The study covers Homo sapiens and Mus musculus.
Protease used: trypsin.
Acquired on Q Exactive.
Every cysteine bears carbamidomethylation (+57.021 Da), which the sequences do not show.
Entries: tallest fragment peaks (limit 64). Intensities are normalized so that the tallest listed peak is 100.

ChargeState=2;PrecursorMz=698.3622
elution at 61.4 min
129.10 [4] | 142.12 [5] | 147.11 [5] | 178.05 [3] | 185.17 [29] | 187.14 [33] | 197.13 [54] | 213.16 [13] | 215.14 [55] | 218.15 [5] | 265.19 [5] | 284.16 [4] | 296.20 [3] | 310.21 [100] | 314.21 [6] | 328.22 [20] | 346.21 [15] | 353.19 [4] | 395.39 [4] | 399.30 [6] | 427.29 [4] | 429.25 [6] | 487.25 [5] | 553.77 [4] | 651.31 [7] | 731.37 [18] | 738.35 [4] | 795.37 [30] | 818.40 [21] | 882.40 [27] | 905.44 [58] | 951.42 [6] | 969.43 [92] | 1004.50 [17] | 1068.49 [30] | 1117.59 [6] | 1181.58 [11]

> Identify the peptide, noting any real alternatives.
ITLVSSGSGTM[Oxidation]GAAK
ID confidence: 0.99

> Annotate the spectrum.
147.11: y1
218.15: y2
346.21: y4
651.31: y7
738.35: y8
795.37: y9
882.40: y10
969.43: y11
1068.49: y12
1181.58: y13
215.14: b2
328.22: b3
427.29: b4
129.10: y1-H2O
429.25: y5-CH4SO
731.37: y9-CH4SO
818.40: y10-CH4SO
905.44: y11-CH4SO
951.42: y11-H2O
1004.50: y12-CH4SO
1117.59: y13-CH4SO
197.13: b2-H2O
310.21: b3-H2O
187.14: a2
399.30: a4
185.17: int LV-CO
213.16: int LV
296.20: int TLV-H2O
314.21: int TLV

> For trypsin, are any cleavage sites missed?
No.

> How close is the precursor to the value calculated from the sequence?
Since the calculated m/z is 698.3610, the error works out to +1.7 ppm.